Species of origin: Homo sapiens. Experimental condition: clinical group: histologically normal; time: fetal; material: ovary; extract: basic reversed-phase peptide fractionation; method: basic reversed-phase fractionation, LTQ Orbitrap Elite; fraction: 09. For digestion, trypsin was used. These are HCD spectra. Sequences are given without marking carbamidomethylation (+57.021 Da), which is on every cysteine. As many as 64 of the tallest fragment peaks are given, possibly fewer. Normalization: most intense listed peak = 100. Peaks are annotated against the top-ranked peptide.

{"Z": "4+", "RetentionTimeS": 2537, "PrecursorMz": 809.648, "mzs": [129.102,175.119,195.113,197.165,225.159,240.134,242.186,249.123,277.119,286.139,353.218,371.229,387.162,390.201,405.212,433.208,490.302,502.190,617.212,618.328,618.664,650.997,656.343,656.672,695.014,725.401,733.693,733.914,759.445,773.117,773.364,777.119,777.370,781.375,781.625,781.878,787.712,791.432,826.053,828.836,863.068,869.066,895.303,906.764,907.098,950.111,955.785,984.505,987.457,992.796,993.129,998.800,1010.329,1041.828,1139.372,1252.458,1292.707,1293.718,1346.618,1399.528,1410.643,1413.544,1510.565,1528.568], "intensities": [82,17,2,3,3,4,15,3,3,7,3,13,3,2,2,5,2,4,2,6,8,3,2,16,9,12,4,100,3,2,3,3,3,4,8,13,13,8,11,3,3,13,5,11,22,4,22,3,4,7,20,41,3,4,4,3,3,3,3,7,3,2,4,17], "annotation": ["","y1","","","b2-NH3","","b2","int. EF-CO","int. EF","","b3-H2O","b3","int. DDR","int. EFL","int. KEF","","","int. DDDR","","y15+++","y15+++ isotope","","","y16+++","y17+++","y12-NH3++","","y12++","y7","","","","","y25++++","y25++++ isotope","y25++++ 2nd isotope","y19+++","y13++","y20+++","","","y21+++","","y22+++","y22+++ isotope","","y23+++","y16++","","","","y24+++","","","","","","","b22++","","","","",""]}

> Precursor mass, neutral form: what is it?
Applying (m/z − 1.00728) × 4 yields 3234.563 Da.

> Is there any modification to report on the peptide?
Negative.

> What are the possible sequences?
1. LKEFLEDYDDDRDDPKYYRGSALQKR - near certain, 99%